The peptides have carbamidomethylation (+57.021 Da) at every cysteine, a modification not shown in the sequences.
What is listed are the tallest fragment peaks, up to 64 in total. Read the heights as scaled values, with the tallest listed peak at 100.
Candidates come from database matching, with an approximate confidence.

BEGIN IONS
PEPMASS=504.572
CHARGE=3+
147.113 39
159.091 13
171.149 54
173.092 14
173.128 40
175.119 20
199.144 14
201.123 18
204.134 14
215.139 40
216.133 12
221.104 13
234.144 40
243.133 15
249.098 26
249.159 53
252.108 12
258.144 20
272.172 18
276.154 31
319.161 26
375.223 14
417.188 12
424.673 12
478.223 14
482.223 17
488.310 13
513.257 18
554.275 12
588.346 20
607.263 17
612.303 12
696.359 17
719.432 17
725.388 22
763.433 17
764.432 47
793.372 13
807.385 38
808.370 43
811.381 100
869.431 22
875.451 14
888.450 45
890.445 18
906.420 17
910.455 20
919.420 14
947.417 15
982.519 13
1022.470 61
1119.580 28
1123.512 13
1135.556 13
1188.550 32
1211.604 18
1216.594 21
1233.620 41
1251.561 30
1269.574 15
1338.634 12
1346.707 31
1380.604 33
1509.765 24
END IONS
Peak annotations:
mz,ion
147.11,y1
234.14,y2
725.39,y6
888.45,y7
513.26,y8^2
1269.57,y10
243.13,b2
216.13,y2-18
1123.51,y9-17
1251.56,y10-18
1380.60,y11-18
215.14,a2
Candidates: {"LEEN(+0.98)HYNTYISK": "high"}
Mods: deamidation on N4 | Calculated monoisotopic mass: 1510.6940 Da | Explained intensity: 21% | Cleavages seen: 6 of 11 | Residues the ladder does not order: L1-E2, E3-N4, N7-I10

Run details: The sample derives from Homo sapiens. FFPE kidney sections on PEN slides, deparaffinized; glomeruli laser-microdissected; proteins extracted by heating at 98°C in Tris/zwittergent, reduced with TCEP, alkylated with iodoacetamide, digested with trypsin/LysC; label-free LC-MS/MS on Q Exactive. Conditions of this sample: material: kidney glomeruli (laser-microdissected, FFPE biopsy); clinical group: membranous nephropathy. The proteins had been digested by trypsin. Analysis was carried out on Q Exactive.